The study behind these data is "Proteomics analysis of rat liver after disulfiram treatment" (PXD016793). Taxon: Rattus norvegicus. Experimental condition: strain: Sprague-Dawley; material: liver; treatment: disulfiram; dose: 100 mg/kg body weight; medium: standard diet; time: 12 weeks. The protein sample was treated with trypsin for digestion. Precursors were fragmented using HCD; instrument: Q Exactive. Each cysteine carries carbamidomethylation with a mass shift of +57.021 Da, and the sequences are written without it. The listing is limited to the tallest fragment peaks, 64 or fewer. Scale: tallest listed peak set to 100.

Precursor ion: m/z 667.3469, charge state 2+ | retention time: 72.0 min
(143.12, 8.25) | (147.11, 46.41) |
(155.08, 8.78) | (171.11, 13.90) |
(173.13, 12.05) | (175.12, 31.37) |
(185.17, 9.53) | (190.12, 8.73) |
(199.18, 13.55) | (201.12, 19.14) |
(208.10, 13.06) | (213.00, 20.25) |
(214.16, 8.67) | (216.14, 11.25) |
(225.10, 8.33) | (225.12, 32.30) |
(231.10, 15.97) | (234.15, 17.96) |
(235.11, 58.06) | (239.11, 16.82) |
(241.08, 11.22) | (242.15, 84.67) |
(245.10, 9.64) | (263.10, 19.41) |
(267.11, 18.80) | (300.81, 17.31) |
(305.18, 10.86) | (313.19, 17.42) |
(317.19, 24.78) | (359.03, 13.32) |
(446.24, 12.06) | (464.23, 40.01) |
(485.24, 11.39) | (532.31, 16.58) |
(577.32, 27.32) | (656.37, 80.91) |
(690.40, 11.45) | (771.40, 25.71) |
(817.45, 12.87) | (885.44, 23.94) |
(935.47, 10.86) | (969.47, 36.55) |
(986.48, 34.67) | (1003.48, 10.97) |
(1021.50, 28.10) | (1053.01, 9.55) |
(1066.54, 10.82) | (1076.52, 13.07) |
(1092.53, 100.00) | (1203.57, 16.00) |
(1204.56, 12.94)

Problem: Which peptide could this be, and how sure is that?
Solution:
* LQASDELLTESK, 0.99

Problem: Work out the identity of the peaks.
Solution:
- 147.11: y1
- 234.15: y2
- 464.23: y4
- 577.32: y5
- 690.40: y6
- 1021.50: y9
- 1092.53: y10
- 242.15: b2
- 313.19: b3
- 216.14: y2-H2O
- 1003.48: y9-H2O
- 1203.57: y11-NH3
- 225.12: b2-NH3
- 214.16: a2

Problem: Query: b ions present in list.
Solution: b2 and b3.

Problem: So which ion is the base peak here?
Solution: mz=1092.53; ion=y10; description=the last 10 residues (ASDELLTESK), charge 1+

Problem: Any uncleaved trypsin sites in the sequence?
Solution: Zero.

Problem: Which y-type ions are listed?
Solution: y1, y2, y4, y5, y6, y9 and y10.